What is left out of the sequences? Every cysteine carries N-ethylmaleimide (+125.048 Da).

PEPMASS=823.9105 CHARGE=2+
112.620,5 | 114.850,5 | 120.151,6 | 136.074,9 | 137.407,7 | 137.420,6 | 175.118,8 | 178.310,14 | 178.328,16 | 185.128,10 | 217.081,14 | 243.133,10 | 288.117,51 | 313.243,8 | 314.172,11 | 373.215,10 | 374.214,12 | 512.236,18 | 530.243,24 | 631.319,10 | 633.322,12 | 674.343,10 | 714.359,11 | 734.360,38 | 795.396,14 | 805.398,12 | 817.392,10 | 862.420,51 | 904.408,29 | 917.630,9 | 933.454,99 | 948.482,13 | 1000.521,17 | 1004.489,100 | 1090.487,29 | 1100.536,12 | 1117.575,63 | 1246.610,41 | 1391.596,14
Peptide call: SEALELAAQTMQGAAR (99%)
Modifications: none
Chemical formula: C67H115N21O25S
Intensity explained: 68%
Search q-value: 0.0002
Observed mass: 1645.806 Da
Ion assignments: 1004.489 = y10; 933.454 = y9; 1117.575 = y11; 862.420 = y8; 288.117 = b3; 1246.610 = y12; 734.360 = y7; 530.243 = b5; 512.236 = b5-18; 217.081 = b2; 374.214 = y4; 1100.536 = y11-17; 314.172 = internal EAL; 714.359 = b7; 185.128 = internal AL; 243.133 = internal LE; 175.118 = y1

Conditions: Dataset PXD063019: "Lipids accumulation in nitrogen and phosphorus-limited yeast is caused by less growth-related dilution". Species in the dataset: Yarrowia lipolytica and Rhodotorula toruloides. Sample conditions: strain: IFO0880; material: cells; method: label-free data-dependent acquisition, Orbitrap Fusion Lumos. The enzyme used for digestion was trypsin. Tandem mass spectra were obtained by HCD.